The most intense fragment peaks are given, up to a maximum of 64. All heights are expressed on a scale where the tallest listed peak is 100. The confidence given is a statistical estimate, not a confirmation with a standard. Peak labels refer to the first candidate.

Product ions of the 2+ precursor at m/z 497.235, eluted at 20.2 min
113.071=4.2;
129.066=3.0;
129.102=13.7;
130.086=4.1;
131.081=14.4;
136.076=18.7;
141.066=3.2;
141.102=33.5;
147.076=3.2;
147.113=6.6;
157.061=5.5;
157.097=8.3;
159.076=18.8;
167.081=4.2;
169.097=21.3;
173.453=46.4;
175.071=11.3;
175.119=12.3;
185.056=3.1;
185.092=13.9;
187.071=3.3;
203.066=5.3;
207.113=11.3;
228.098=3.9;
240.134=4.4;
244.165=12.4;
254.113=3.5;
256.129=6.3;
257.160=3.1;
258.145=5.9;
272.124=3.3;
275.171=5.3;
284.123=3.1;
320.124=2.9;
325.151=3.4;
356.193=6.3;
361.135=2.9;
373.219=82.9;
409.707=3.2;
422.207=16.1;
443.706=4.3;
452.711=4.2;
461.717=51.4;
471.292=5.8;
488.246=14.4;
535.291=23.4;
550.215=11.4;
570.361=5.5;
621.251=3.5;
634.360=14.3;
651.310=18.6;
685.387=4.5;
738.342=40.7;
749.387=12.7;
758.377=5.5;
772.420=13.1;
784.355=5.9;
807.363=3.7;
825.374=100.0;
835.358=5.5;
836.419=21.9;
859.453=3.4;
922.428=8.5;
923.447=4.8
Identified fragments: 175.119 [y1+], 373.219 [y3+], 488.246 [y4+], 651.310 [y5+], 738.342 [y6+], 825.374 [y7+], 922.428 [y8+], 461.717 [y8++], 169.097 [b2+], 256.129 [b3+], 621.251 [b6+], 356.193 [y3-NH3+], 807.363 [y7-H2O+], 452.711 [y8-H2O++], 325.151 [b4-H2O+], 141.102 [a2+], 147.076 [int SS-CO], 157.061 [int SS-H2O], 157.097 [int PS-CO], 167.081 [int PS-H2O], 175.071 [int SS], 185.092 [int PS], 254.113 [int PSS-H2O], 272.124 [int PSS], 550.215 [int PSSYD], 136.076 [Y immonium]
ID: APSSYDPTR
ID confidence: 99%
Elemental formula: C42H64N12O16 | Explained intensity: 60% | Bonds covered: 7 of 8 | Precursor neutral mass: 992.455 Da
Looks chimeric with: ASSDVLM(+15.99)QK, charge 2, m/z 497.75; its peaks: 147.113 [y1+], 159.076 [b2+], 275.171 [y2+], 361.135 [b4+], 422.207 [y3+], 535.291 [y4+], 634.360 [y5+], 749.387 [y6+], 836.419 [y7+], 923.447 [y8+]

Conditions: Species listed for the study: Sulfurospirillum multivorans and Sulfurospirillum cavolei NBRC 109482. The sample: material: cells; extract: crude extract, short SDS gel cleanup. Digestion protease: trypsin. Fragment spectra were generated by HCD and measured on Orbitrap Fusion.